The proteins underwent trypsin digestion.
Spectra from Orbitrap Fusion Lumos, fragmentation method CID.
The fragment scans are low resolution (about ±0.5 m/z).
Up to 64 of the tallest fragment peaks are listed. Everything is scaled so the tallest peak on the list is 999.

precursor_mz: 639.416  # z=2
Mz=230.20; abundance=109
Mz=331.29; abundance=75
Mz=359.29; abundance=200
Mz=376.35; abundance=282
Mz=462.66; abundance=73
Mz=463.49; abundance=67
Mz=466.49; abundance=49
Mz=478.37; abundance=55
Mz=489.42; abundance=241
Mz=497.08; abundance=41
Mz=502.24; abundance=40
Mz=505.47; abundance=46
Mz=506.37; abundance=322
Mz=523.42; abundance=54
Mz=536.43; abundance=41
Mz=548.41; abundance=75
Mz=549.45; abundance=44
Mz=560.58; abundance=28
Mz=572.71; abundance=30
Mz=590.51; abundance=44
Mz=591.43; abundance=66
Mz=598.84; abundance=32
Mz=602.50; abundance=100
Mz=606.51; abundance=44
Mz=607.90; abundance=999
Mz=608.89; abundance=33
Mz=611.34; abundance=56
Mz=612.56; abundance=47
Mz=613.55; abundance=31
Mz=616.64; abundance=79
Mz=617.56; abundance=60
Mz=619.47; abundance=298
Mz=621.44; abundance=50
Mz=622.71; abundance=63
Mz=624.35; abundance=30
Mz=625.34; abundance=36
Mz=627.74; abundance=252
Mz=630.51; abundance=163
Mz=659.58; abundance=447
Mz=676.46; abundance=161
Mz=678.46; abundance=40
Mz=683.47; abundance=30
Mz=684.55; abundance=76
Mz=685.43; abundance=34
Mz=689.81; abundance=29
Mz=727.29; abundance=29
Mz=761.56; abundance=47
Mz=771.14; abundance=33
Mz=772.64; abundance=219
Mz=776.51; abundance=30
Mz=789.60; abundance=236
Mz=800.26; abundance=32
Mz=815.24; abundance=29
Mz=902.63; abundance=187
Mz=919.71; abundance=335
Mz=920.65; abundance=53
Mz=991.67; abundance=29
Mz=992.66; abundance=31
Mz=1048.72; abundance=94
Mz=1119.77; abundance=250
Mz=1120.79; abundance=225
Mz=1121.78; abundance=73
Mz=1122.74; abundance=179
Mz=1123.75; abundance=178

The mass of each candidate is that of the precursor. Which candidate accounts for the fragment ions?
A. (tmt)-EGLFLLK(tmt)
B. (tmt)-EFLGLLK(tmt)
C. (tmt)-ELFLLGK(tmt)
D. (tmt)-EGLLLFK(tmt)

Chosen: B ((tmt)-EFLGLLK(tmt)).

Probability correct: 99%
Explained peaks: 376.35: y1, 489.42: y2, 602.50: y3, 659.58: y4, 772.64: y5, 919.71: y6, 359.29: b1, 506.37: b2, 619.47: b3, 676.46: b4, 789.60: b5, 902.63: b6, 331.29: a1, 478.37: a2, 591.43: a3, 761.56: a5, 630.51: parent-H2O++, 920.65: y6 13C